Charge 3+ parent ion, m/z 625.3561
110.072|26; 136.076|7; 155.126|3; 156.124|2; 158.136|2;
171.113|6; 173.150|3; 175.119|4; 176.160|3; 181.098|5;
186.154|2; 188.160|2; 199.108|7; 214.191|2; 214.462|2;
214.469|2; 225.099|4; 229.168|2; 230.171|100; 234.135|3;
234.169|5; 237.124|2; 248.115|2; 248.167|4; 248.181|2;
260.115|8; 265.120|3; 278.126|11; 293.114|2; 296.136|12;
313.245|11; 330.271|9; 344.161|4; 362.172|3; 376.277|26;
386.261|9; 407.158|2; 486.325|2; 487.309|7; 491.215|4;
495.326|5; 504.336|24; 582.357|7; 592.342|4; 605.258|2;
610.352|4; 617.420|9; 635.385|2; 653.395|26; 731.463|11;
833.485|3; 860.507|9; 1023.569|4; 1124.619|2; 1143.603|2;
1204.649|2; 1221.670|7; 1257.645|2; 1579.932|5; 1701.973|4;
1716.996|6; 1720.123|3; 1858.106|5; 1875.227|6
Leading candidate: ASHK[+229.1629]PTYENLQK[+229.1629]
Probability correct: 99%
Modified residues: a TMT 6/10/11-plex tag on K4 and a TMT 6/10/11-plex tag on K12
Chemical formula: C78[13C]8H138N20[15N]2O24
Theoretical neutral mass: 1873.0463 Da
Intensity explained: 75%
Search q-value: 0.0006
Order not fixed by the main ion series: A1-H3
Assigned peaks: 230.171 whole tag, 376.277 y1, 110.072 imm(H), 653.395 b4, 504.336 y2, 296.136 b3, 731.463 y4, 278.126 b3-H2O, 617.420 y3, 860.507 y5, 1221.670 y8, 487.309 y2-NH3, 199.108 int PT, 582.357 int SHK[+229.1629], 136.076 imm(Y), 171.113 int PT-CO, 181.098 int PT-H2O, 495.326 int HK[+229.1629], 1023.569 y6, 344.161 int PTY-H2O, 491.215 int PTYE, 225.099 int SH, 265.120 int TY, 833.485 b6-H2O, 362.172 int PTY, 1257.645 b9, 635.385 b4-H2O, 293.114 int YE, 605.258 int PTYEN, 1204.649 y8-NH3, 1124.619 y7, 237.124 int TY-CO, 1143.603 b8, 486.325 y2-H2O, 407.158 int YEN

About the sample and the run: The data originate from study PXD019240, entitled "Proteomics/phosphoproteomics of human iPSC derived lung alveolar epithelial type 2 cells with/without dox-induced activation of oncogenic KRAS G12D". Species: Homo sapiens. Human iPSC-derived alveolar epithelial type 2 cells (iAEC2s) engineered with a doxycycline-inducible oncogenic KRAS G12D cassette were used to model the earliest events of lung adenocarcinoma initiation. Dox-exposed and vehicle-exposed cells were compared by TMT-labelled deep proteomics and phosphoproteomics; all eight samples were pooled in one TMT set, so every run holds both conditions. Conditions of this sample: strain: iPSC line with NKX2-1 GFP and SFTPC tdTomato reporters; material: iPSC-derived alveolar epithelial type 2 cells; genotype: doxycycline-inducible KRAS G12D in AAVS1; extract: whole proteome; tmt mix: doxycycline vs vehicle. The digesting enzyme was trypsin. The peptides were measured on Q Exactive HF-X. Multiply charged fragments may be listed at their singly charged m/z, since the data were charge-deconvoluted.